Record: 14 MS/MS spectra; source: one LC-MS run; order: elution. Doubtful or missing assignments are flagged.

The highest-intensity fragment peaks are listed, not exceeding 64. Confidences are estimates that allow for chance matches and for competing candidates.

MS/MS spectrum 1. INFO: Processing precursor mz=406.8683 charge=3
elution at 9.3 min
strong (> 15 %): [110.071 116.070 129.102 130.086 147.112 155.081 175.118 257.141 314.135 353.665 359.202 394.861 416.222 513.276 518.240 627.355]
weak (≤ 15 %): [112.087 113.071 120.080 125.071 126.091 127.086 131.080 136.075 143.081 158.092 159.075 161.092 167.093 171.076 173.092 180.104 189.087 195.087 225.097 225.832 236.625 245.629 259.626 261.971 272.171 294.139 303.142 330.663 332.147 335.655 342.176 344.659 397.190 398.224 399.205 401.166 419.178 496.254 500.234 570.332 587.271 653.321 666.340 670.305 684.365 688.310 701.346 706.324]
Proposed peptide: GHHSVSTPGPSR (99%)
Ions assigned:
Imm-H	110.07
Imm-R-NH3	112.09
PG-CO internal	127.09
PG internal	155.08
y1-NH3	158.09
ST-CO internal	161.09
a2	167.09
ST-H2O internal	171.08
y1	175.12
y3++	180.10
ST internal	189.09
b2	195.09
HS internal	225.10
y5++	257.14
b5++	259.63
b6-H2O++	294.14
b6++	303.14
b3-H2O	314.14
b3	332.15
y3-NH3	342.18
b7-H2O++	344.66
b7++	353.67
y3	359.20
b4-H2O	401.17
y4	416.22
b4	419.18
y5-NH3	496.25
b5-H2O	500.23
y5	513.28
b5	518.24
b6-H2O	587.27
b7-H2O	688.31
b7	706.32

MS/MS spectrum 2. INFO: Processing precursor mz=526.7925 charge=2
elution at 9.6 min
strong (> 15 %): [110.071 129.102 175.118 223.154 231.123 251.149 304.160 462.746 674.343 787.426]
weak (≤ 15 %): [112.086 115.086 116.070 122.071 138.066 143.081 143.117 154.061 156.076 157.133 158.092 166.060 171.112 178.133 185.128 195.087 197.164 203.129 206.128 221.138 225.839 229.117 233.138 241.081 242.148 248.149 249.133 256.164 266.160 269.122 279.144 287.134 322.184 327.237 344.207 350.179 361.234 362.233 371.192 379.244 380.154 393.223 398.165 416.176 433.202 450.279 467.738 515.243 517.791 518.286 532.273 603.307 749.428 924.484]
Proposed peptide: KHLAAVEER (99%)
Ions assigned:
Imm-H	110.07
Imm-R-NH3	112.09
AA-CO internal	115.09
AA internal	143.08
AV-CO internal	143.12
LA-CO internal	157.13
y1-NH3	158.09
AV internal	171.11
y1	175.12
LA internal	185.13
HL-CO internal	223.15
VE internal	229.12
AAV internal	242.15
b2-H2O	248.15
b2-NH3	249.13
HL internal	251.15
LAA internal	256.16
b2	266.16
y2-NH3	287.13
y2	304.16
HLA internal	322.18
b3-H2O	361.23
AAVE internal	371.19
b3	379.24
HLAA internal	393.22
y3-NH3	416.18
y3	433.20
b4	450.28
y8++	462.75
y4-NH3	515.24
prec-H2O++	517.79
prec-NH3++	518.29
y4	532.27
y5	603.31
y6	674.34
b7	749.43
y7	787.43
y8	924.48

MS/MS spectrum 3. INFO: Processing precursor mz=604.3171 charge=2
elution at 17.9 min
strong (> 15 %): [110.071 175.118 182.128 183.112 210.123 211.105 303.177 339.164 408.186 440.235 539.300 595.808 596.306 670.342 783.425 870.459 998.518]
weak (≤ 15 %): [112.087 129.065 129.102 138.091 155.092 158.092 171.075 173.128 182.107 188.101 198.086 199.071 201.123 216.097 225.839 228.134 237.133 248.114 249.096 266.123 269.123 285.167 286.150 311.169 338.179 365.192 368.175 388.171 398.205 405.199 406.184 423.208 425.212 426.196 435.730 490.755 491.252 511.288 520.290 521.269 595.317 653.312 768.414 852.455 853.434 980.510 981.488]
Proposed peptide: unidentified

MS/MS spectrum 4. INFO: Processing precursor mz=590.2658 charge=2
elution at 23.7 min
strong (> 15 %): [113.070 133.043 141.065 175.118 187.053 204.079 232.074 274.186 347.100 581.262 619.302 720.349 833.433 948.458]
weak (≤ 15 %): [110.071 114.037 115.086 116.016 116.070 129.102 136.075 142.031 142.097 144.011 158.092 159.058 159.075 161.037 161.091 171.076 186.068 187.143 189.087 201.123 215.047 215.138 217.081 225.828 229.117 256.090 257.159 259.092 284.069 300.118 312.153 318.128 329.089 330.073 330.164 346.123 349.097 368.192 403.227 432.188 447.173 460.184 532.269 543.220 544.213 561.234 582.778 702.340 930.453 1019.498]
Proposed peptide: C[Carbamidomethyl]ADITSEEVR (99%)
Ions assigned:
a1	133.04
y1-NH3	158.09
TS-CO internal	161.09
TS-H2O internal	171.08
y1	175.12
IT-CO internal	187.14
TS internal	189.09
DI-CO internal	201.12
a2	204.08
IT internal	215.14
SE internal	217.08
DI internal	229.12
b2	232.07
y2-NH3	257.16
EE internal	259.09
y2	274.19
TSE-H2O internal	300.12
DIT-H2O internal	312.15
TSE internal	318.13
b3-H2O	329.09
DIT internal	330.16
SEE internal	346.12
b3	347.10
y3	403.23
a4	432.19
TSEE internal	447.17
b4	460.18
y4	532.27
b5-H2O	543.22
b5	561.23
prec-H2O++	581.26
y5	619.30
y6-H2O	702.34
y6	720.35
y7	833.43
y8-H2O	930.45
y8	948.46
y9	1019.50

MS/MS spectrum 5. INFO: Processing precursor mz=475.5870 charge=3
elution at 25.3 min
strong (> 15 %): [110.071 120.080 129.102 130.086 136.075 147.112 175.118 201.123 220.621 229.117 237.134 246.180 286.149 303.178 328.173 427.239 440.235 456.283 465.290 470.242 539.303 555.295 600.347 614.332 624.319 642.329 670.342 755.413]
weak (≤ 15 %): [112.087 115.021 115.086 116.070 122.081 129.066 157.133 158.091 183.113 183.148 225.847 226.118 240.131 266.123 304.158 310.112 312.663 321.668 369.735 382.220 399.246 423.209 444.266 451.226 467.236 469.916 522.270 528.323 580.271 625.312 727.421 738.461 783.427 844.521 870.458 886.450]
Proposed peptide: [Carbamyl]-RQVQSLMVHQR (80%)
Ions assigned:
Imm-H	110.07
Imm-R-NH3	112.09
y1-NH3	158.09
y1	175.12
SL-H2O internal	183.11
SL internal	201.12
y3++	220.62
VH internal	237.13
HQ internal	266.12
y2-NH3	286.15
y2	303.18
b5-H2O++	312.66
b5++	321.67
b2	328.17
a3	399.25
y3-NH3	423.21
b3	427.24
y3	440.24
prec-NH3+++	469.92
y4	539.30
b4	555.30
a5	614.33
b5-H2O	624.32
b5	642.33
y5	670.34
a6	727.42
b6	755.41
y6	783.43
y7	870.46
b7	886.45

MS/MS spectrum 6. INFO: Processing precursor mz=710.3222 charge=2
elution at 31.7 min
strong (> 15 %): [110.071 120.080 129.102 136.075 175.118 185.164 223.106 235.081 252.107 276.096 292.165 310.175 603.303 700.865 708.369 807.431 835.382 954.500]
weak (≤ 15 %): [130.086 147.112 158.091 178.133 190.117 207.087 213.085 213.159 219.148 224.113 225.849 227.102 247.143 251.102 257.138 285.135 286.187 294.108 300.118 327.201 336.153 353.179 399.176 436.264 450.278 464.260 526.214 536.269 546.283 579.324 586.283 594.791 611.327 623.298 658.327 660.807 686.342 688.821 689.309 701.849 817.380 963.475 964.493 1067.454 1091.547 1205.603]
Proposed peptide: [Carbamyl]-SYYKPDSPEYK (85%)
Ions assigned:
y1-H2O	129.10
y1-NH3	130.09
Imm-Y	136.08
y1	147.11
b2-H2O	276.10
y2-H2O	292.17
b2	294.11
PDS internal	300.12
y2	310.18
b6++	399.18
PDSPE internal	526.21
y4	536.27
y5	623.30
y7	835.38
y8	963.48

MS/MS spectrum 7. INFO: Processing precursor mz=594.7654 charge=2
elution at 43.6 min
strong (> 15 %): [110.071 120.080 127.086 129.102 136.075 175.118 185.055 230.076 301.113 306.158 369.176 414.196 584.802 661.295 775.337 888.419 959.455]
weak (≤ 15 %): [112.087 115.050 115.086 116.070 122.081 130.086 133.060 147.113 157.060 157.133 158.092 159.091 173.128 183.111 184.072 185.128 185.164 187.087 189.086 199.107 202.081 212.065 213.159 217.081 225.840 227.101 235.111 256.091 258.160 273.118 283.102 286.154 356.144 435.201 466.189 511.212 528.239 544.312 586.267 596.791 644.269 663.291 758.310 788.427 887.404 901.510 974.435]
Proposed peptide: N[Deamidated]NALNPEEMR (55%) or NN[Deamidated]ALNPEEMR (45%)
Ions assigned for the first candidate:
Imm-R-NH3	112.09
AL-CO internal	157.13
y1-NH3	158.09
y1	175.12
AL internal	185.13
PE-CO internal	199.11
a2	202.08
b2-H2O	212.07
PE internal	227.10
b2	230.08
a3	273.12
b3-H2O	283.10
b3	301.11
y2	306.16
PEE internal	356.14
b4	414.20
y3	435.20
b5-NH3	511.21
b5	528.24
y5-NH3	644.27
y5	661.30
y6-NH3	758.31
y6	775.34
y7	888.42
y8	959.46

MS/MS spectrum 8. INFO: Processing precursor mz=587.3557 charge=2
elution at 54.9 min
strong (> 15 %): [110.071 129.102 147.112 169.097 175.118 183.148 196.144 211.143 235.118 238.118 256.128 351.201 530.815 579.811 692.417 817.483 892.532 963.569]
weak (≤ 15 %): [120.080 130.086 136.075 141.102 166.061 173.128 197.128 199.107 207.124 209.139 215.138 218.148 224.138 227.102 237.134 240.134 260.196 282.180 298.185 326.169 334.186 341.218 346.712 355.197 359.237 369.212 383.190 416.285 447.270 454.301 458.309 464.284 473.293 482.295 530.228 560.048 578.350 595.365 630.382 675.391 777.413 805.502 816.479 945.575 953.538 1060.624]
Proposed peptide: LPASIPHVIAR (99%)
Ions assigned:
Imm-H	110.07
PA-CO internal	141.10
PA internal	169.10
y1	175.12
a2	183.15
PH-CO internal	207.12
HV-CO internal	209.14
b2	211.14
PH internal	235.12
HV internal	237.13
PAS-H2O internal	238.12
PAS internal	256.13
b3	282.18
y5++	298.19
PHV internal	334.19
a4	341.22
y6++	346.71
b4-H2O	351.20
y3	359.24
b4	369.21
IPHV internal	447.27
a5	454.30
y4	458.31
b5-H2O	464.28
b5	482.30
y10++	530.82
prec-H2O++	578.35
y5	595.37
y6-NH3	675.39
y6	692.42
y7	805.50
y8	892.53
y9	963.57
y10	1060.62

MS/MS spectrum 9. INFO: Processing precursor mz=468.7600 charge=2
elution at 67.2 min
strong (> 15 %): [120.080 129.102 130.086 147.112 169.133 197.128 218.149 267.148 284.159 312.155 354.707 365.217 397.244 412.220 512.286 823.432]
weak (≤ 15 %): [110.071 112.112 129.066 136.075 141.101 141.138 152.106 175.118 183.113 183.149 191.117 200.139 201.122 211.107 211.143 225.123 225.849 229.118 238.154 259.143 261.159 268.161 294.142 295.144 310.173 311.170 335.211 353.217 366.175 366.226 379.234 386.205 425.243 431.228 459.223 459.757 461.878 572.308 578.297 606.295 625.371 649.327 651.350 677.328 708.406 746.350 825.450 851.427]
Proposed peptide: LDT[Dehydrated]IFFAK (90%)
Ions assigned:
Imm-F	120.08
y1-H2O	129.10
y1-NH3	130.09
y1	147.11
T[Dehydrated]I-CO internal	169.13
T[Dehydrated]I internal	197.13
y2-H2O	200.14
a2	201.12
b2-H2O	211.11
y2	218.15
b2	229.12
IF internal	261.16
FF-CO internal	267.15
a3	284.16
b3-H2O	294.14
FF internal	295.14
b3	312.16
y6++	354.71
y3	365.22
y7++	412.22
DT[Dehydrated]IF internal	459.22
prec-H2O++	459.76
y4	512.29
b5	572.31
y5	625.37
y6	708.41
y7	823.43

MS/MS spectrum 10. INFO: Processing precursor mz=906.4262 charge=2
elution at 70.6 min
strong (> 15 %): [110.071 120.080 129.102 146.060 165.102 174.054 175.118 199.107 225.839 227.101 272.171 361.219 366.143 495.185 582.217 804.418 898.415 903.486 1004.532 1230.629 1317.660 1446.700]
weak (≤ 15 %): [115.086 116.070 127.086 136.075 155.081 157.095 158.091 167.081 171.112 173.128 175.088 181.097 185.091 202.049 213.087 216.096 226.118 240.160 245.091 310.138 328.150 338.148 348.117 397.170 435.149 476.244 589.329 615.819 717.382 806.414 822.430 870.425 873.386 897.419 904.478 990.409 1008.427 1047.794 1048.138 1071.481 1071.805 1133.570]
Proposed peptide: FW[Dioxidation]ESPETVSQLDSVR (90%)
Ions assigned:
Imm-F	120.08
SP-CO internal	157.10
y1-NH3	158.09
SP-H2O internal	167.08
y1	175.12
SP internal	185.09
PE-CO internal	199.11
SQ internal	216.10
PE internal	227.10
PET-H2O internal	310.14
PET internal	328.15
a2	338.15
W[Dioxidation]E internal	348.12
y3	361.22
b2	366.14
W[Dioxidation]ES internal	435.15
y4	476.24
b3	495.19
b4	582.22
y5	589.33
y11++	615.82
y6	717.38
y7	804.42
prec-H2O++	897.42
y8	903.49
b8-H2O	990.41
y9	1004.53
b8	1008.43
y10	1133.57
y11	1230.63
y12	1317.66
y13	1446.70

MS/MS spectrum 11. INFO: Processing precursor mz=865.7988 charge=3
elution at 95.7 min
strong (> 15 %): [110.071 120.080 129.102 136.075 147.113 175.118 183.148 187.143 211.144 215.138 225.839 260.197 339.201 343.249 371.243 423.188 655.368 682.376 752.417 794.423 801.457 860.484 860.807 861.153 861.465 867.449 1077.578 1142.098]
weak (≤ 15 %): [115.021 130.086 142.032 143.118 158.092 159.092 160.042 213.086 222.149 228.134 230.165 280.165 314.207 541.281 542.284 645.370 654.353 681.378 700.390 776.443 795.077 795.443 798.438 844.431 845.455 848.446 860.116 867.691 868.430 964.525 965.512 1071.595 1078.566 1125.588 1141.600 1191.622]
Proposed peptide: TLVQNNC[Carbamidomethyl]LTRPNIYLIPDID[Dehydrated]LK (25%) or TLVQNNC[Carbamidomethyl]LTRPNIYLIPD[Dehydrated]IDLK (15%)
Ions assigned for the first candidate:
y1-H2O	129.10
y1-NH3	130.09
Imm-Y	136.08
y1	147.11
a2	187.14
b2	215.14
y2	260.20
b3	314.21
y3-H2O	339.20
PDID[Dehydrated] internal	423.19
y6	682.38
y13++	776.44
y20+++	794.42
b14++	844.43
y18++	1077.58
y19++	1141.60
y19++ isotope	1142.10

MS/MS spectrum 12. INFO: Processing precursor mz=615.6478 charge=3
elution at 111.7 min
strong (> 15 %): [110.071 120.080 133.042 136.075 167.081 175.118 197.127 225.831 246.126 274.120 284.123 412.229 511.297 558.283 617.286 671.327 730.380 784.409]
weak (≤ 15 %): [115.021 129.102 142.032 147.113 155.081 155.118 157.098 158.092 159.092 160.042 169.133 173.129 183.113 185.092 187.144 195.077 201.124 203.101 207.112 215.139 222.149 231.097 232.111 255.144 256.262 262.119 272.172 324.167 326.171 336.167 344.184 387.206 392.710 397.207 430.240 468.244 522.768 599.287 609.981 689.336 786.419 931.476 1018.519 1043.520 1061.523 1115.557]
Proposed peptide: unknown

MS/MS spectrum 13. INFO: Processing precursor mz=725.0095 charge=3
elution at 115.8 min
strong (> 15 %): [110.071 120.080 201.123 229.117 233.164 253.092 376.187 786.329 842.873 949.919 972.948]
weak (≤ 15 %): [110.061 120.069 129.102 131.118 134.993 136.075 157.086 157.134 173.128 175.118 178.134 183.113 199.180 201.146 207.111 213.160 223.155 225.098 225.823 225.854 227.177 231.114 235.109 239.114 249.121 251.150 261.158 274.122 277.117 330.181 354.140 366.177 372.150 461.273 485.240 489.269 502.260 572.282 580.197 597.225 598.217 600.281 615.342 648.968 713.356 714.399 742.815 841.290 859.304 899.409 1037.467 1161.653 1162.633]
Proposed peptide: VEFILSFIDHIAGDEDHTD (90%)
Ions assigned:
Imm-H	110.07
Imm-F	120.08
IL-CO internal	199.18
a2	201.12
SF-CO internal	207.11
HI-CO internal	223.16
DH-CO internal	225.10
IL internal	227.18
b2	229.12
FI-CO internal	233.16
SF internal	235.11
HT internal	239.11
EF-CO internal	249.12
HI internal	251.15
DH internal	253.09
FI internal	261.16
EF internal	277.12
y3-H2O	354.14
IDH internal	366.18
y3	372.15
b3	376.19
a4	461.27
b4	489.27
y17+++	648.97
y13++	742.82
y14++	786.33
y8-H2O	841.29
y15++	842.87
y8	859.30
y16++	899.41
y17++	972.95
y18++	1037.47

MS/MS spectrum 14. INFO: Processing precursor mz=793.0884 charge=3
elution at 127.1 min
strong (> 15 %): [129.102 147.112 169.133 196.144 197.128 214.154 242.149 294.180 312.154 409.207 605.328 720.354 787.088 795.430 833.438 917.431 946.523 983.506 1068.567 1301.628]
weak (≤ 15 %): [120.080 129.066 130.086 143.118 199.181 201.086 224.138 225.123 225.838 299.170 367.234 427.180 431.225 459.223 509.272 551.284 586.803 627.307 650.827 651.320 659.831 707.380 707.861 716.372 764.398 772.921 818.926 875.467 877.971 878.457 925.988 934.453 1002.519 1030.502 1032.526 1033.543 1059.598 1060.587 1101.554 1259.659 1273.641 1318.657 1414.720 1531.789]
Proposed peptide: none found

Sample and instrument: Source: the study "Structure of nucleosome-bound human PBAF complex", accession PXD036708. The biological material was derived from Homo sapiens. Sample conditions: strain: Expi293F; material: purified recombinant PBAF complex bound to acetylated nucleosome; treatment: DSS cross-linking with ADP-BeF3. Enzymatic digestion was performed using trypsin. The fragmentation method was HCD, and the measurements were made on Q Exactive.